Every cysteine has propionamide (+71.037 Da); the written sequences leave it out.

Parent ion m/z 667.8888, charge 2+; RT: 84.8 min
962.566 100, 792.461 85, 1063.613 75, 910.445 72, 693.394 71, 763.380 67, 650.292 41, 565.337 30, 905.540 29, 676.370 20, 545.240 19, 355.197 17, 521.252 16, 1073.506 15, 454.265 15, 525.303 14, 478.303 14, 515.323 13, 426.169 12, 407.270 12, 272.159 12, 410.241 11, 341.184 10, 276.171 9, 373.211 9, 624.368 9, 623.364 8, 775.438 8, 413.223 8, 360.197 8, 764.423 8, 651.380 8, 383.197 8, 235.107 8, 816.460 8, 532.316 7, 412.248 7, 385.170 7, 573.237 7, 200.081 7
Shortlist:
* ASLTGLVQSALFK (confidence 99%)
Modified residues: none; Monoisotopic mass: 1333.7606 Da; Share of listed intensity explained: 59%; Backbone bonds with an ion: 8 of 12; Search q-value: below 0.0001; Protein match: Sickle tail protein homolog (KIAA1217, Q5T5P2); Cleavage: one end was not made by the enzyme
What each peak is:
962.566 100 y9, 792.461 85 y7, 1063.613 75 y10, 910.445 72 unknown, 693.394 71 y6, 763.380 67 unknown, 650.292 41 unknown, 565.337 30 y5, 905.540 29 y8, 676.370 20 y6-NH3, 545.240 19 unknown, 355.197 17 b4-H2O, 521.252 16 unknown, 1073.506 15 unknown, 454.265 15 unknown, 525.303 14 b6-H2O, 478.303 14 y4, 515.323 13 unknown, 426.169 12 unknown, 407.270 12 y3, 272.159 12 b3, 410.241 11 unknown, 341.184 10 unknown, 276.171 9 y2-H2O, 373.211 9 b4, 624.368 9 b7-H2O, 623.364 8 y12-H2O(2+), 775.438 8 y7-NH3, 413.223 8 unknown, 360.197 8 unknown, 764.423 8 unknown, 651.380 8 unknown, 383.197 8 unknown, 235.107 8 unknown, 816.460 8 unknown, 532.316 7 y10(2+), 412.248 7 unknown, 385.170 7 unknown, 573.237 7 unknown, 200.081 7 unknown

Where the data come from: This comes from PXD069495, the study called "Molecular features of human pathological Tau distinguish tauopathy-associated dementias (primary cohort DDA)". Source organism: Homo sapiens. Recorded for this sample: material: cerebral cortex; clinical group: chronic traumatic encephalopathy; extract: sarkosyl-insoluble fraction. Digestion protease: trypsin. Instrument used: timsTOF Pro.